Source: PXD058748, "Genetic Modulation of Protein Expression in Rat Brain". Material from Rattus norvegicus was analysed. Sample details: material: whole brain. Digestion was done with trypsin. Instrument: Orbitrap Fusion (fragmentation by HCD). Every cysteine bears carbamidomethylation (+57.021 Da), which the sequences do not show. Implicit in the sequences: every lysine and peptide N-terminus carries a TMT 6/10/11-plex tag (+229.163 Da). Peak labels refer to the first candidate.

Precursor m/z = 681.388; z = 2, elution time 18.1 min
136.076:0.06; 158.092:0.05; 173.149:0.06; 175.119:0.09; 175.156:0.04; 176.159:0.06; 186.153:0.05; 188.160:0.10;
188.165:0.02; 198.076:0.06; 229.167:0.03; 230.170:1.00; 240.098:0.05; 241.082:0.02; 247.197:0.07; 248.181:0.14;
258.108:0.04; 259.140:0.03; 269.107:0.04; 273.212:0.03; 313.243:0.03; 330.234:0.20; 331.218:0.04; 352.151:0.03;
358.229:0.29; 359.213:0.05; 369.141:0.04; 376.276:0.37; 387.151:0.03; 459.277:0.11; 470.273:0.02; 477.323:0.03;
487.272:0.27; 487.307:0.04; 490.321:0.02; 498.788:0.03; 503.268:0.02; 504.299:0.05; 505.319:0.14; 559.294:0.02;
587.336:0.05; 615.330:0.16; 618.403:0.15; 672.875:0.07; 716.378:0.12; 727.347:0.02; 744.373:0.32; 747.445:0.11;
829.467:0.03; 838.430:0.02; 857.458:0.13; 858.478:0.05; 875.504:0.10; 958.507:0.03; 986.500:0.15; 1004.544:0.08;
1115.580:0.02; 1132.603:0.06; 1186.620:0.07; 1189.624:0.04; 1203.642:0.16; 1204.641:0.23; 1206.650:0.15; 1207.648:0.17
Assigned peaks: cleaved tag 230.170, int EQ-H2O 240.098, int EQ 258.108, a1 330.234, b1 358.229, int EQE-H2O 369.141, y1 376.276, int EQE 387.151, a2 459.277, b2 487.272, y2-H2O 487.307, y2 505.319, a3 587.336, b3 615.330, y3 618.403, p-NH3²⁺ 672.875, a4 716.378, b4-NH3 727.347, b4 744.373, y4 747.445, a5 829.467, b5 857.458, y5-NH3 858.478, y5 875.504, a6 958.507, b6 986.500, y6 1004.544
Suggested sequence: QEQELEK
Estimated confidence: 99%
Calculated monoisotopic mass: 1360.7604 Da | Explained intensity: 65% | Neutral mass: 1360.761 Da